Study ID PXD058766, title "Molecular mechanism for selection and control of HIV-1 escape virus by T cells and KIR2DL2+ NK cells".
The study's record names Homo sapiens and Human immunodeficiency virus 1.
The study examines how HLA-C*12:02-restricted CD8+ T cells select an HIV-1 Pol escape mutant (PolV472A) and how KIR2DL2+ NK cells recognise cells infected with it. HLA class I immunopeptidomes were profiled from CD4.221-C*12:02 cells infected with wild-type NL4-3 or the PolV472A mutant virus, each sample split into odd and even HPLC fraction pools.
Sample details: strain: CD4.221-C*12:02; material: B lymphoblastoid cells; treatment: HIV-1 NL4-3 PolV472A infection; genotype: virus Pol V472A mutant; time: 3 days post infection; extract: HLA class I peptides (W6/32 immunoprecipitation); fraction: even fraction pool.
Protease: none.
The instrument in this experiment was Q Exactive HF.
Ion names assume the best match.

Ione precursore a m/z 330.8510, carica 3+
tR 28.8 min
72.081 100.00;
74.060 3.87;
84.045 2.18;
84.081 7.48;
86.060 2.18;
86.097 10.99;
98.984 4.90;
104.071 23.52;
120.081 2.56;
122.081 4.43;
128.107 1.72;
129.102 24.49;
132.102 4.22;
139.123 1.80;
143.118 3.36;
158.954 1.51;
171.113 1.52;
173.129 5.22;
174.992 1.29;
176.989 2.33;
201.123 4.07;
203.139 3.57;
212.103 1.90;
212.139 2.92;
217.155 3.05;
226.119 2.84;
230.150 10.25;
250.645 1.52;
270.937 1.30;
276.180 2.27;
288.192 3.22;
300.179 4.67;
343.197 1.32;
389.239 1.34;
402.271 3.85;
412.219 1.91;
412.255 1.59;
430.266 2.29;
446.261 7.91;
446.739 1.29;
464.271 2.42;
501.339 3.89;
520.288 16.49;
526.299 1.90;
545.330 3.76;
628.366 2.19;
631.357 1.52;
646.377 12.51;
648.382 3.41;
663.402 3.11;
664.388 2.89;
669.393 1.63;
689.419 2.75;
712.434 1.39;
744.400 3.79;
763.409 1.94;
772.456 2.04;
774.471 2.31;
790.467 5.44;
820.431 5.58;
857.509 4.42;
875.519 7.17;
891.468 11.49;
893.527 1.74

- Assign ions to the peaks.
  * 72.081 = V immonium
* 74.060 = T immonium
* 84.081 = K-17 immonium
* 120.081 = F immonium
* 143.118 = a2
* 171.113 = b2
* 520.288 = y4
* 631.357 = y5-17
* 648.382 = y5
* 763.409 = y6
* 820.431 = y7
* 891.468 = y8

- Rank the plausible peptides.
  VAGDKPRTF, secure, 99%

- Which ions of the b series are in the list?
  b2.